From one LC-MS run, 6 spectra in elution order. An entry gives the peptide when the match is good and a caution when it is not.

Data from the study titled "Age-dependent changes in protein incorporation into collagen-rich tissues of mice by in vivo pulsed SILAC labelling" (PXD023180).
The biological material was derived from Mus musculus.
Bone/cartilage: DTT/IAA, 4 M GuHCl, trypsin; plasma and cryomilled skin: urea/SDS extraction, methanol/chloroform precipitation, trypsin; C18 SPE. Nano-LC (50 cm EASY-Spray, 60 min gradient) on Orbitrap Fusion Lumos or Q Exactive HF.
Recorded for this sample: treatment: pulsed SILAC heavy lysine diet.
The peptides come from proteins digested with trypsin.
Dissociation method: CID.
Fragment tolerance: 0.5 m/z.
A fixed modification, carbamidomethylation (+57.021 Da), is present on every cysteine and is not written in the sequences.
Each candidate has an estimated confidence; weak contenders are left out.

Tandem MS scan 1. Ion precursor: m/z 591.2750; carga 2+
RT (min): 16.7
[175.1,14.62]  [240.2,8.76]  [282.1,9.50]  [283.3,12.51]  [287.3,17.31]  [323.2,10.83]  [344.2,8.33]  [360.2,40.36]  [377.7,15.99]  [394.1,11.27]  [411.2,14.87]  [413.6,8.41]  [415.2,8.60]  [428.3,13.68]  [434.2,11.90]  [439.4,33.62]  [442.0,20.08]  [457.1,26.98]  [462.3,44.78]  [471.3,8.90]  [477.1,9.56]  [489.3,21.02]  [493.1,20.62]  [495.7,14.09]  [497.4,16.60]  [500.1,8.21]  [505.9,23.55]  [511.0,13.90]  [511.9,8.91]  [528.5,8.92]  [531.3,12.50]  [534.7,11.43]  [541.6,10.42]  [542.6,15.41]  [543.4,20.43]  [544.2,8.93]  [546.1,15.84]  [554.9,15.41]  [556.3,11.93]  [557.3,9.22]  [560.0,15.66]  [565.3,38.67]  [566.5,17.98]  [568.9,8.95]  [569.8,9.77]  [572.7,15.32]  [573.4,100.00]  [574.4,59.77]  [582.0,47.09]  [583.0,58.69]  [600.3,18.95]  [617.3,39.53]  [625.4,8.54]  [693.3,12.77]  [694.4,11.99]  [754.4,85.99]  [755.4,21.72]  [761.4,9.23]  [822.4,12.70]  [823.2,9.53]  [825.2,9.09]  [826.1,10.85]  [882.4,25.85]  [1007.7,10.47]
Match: GNQGAHQEQGR 0.99
Monoisotopic mass: 1180.5333 Da | Taxon: Mus musculus
Matched peaks: 175.1 -> y1+, 282.1 -> b3-H2O+, 360.2 -> y3+, 377.7 -> y6++, 428.3 -> b5+, 471.3 -> y4-H2O+, 489.3 -> y4+, 505.9 -> y9++, 565.3 -> b6+, 582.0 -> p-H2O++, 600.3 -> y5-NH3+, 617.3 -> y5+, 693.3 -> b7+, 754.4 -> y6+, 755.4 -> y6+ 13C, 822.4 -> b8+, 882.4 -> y8+

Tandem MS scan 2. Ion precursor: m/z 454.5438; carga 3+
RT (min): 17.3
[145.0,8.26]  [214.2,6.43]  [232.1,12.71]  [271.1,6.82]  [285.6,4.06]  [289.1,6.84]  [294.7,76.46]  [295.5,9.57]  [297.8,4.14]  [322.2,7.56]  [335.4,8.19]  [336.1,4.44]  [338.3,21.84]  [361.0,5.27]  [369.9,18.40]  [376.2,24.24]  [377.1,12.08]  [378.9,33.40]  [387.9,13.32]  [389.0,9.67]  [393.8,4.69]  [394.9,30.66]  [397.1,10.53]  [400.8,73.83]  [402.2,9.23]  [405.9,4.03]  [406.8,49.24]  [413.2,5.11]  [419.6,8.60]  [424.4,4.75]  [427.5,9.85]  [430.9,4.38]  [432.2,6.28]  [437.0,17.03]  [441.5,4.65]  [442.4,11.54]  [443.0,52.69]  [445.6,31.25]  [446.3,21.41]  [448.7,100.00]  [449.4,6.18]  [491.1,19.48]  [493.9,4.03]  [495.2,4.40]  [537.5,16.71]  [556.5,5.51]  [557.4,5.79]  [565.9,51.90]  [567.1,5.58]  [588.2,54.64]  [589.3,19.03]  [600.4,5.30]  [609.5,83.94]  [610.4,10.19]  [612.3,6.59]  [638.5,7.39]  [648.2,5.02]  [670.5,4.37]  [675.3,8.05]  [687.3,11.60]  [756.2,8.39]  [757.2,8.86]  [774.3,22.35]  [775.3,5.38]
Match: SGSGGRGQSPDGSGR 0.99
Monoisotopic mass: 1360.6080 Da
Matched peaks: 145.0 -> b2+, 232.1 -> y2+ or b3+, 289.1 -> b4+, 294.7 -> y6++, 335.4 -> b8-H2O++, 338.3 -> y7++, 376.2 -> y4+, 387.9 -> b9++, 402.2 -> y8++, 406.8 -> y13+++, 448.7 -> p-H2O+++, 491.1 -> y5+, 493.9 -> b11++, 537.5 -> y11++, 565.9 -> y12++ or b13++, 588.2 -> y6+, 589.3 -> y6+ 13C, 609.5 -> y13++, 675.3 -> y7+, 687.3 -> b8+, 774.3 -> b9+, 775.3 -> b9+ 13C

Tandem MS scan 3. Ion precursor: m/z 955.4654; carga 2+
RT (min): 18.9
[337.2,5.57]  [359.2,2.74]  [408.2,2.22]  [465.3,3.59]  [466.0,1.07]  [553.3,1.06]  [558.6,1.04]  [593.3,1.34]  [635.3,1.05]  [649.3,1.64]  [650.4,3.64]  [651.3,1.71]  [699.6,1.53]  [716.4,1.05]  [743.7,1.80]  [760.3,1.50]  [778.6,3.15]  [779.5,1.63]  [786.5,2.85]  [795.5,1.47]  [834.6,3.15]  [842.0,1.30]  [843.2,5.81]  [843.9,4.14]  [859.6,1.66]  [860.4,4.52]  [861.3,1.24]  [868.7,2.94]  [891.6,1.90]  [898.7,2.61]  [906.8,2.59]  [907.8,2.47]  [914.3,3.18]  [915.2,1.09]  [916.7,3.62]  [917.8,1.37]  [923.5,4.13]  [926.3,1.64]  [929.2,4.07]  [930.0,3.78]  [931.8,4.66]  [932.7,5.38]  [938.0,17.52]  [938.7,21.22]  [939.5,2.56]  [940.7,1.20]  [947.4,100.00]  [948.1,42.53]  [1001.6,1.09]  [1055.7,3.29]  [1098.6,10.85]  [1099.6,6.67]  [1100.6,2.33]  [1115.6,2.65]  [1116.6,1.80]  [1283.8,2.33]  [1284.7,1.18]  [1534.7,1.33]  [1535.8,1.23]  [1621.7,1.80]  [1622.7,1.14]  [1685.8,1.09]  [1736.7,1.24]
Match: QPQAGQGQPSQSGSGRSPR 0.99
Monoisotopic mass: 1908.9150 Da | Taxon: Mus musculus
Matched peaks: 337.2 -> b3-NH3+, 359.2 -> y3+, 408.2 -> b4-NH3+, 465.3 -> b5-NH3+, 650.4 -> b7-NH3+, 651.3 -> b7-NH3+ 13C, 716.4 -> y7+, 786.5 -> y8-NH3+, 843.2 -> y17++, 947.4 -> p-NH3++, 1098.6 -> y11-NH3+, 1099.6 -> y11-NH3+ 13C, 1115.6 -> y11+, 1116.6 -> y11+ 13C, 1283.8 -> y13-NH3+, 1284.7 -> y13-NH3+ 13C

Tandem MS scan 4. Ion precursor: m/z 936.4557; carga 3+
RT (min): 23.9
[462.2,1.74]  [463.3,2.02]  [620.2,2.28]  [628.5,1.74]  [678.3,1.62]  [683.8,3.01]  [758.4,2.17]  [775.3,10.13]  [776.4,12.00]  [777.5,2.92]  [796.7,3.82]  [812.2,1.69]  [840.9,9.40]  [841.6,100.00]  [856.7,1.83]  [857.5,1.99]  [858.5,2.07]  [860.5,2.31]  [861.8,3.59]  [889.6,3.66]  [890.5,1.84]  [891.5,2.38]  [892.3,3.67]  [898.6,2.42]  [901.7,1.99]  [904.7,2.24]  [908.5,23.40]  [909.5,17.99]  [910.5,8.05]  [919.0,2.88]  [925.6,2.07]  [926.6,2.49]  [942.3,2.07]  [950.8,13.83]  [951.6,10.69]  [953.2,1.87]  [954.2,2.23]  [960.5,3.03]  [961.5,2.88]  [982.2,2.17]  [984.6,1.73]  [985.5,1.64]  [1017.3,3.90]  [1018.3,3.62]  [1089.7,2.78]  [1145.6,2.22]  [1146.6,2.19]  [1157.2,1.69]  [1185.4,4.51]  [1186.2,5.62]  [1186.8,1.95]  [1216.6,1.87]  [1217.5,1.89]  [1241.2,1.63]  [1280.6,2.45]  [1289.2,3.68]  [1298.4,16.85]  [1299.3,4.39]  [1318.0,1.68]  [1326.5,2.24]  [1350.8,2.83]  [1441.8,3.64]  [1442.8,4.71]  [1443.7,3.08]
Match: GRPQGPSLDSSRQPQAGQGQPSQSGSGR 0.90
Monoisotopic mass: 2806.3455 Da | Taxon: Mus musculus
Matched peaks: 463.3 -> y5+, 758.4 -> y8-NH3+, 775.3 -> y8+, 776.4 -> b8-NH3+ or y16-H2O++, 796.7 -> b15++, 860.5 -> b17++, 891.5 -> b9-NH3+, 908.5 -> b9+, 950.8 -> y19++, 960.5 -> y10+, 1017.3 -> b20++, 1145.6 -> y12+, 1185.4 -> y24++, 1441.8 -> y15+

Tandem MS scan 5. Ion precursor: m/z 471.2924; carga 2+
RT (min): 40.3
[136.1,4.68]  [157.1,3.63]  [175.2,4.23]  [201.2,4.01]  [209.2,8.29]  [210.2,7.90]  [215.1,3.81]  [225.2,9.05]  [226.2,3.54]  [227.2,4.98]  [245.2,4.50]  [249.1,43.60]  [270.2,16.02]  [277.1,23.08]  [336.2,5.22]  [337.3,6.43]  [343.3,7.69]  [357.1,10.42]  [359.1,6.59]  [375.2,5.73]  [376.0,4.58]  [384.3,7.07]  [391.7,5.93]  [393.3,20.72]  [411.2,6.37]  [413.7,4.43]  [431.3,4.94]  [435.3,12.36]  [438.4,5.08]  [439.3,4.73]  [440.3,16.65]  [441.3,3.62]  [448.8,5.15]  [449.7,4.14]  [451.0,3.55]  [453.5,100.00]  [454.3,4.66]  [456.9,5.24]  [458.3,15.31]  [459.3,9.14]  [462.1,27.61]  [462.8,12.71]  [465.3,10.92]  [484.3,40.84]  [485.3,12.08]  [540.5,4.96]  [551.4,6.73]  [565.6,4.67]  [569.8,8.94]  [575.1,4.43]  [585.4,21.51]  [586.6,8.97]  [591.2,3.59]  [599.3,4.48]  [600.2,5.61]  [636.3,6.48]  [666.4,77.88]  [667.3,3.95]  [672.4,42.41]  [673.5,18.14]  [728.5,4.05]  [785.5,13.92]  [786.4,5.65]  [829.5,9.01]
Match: GVISTPVIR 0.80; alternatively something else 0.20
Matched peaks: 175.2 -> y1+, 270.2 -> b3+, 357.1 -> b4+, 393.3 -> y7++, 440.3 -> b5-H2O+, 441.3 -> b5-H2O+ 13C, 458.3 -> b5+, 484.3 -> y4+, 485.3 -> y4+ 13C, 585.4 -> y5+, 586.6 -> y5+ 13C, 636.3 -> b7-H2O+, 672.4 -> y6+, 673.5 -> y6+ 13C, 785.5 -> y7+, 786.4 -> y7+ 13C

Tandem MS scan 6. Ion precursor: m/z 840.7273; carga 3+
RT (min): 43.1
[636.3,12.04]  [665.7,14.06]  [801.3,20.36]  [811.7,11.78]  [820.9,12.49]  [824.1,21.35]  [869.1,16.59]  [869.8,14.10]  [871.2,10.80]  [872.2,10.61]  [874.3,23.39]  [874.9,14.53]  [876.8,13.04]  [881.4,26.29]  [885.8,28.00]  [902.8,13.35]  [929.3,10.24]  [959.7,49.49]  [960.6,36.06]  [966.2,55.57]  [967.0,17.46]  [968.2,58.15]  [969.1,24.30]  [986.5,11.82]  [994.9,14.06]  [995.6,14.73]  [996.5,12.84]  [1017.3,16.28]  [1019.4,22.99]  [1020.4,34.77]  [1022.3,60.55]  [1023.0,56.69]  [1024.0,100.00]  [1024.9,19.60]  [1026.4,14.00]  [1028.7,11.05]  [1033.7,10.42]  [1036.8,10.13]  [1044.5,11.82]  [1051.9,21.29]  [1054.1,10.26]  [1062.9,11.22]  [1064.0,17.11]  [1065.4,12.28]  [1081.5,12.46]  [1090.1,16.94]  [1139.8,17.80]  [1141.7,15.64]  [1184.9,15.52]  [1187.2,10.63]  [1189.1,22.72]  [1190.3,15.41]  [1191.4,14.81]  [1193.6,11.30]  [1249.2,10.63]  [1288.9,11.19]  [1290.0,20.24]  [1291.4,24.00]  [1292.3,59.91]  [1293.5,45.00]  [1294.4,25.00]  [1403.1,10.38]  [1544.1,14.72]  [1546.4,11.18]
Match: MSSILAGGSCRAPSTYGGMSVTSSR 0.90
Monoisotopic mass: 2519.1567 Da | Taxon: Mus musculus
Matched peaks: 636.3 -> y6+, 665.7 -> y13++, 881.4 -> y9+, 902.8 -> y17++, 959.7 -> y19++, 994.9 -> y20++, 1044.5 -> y10+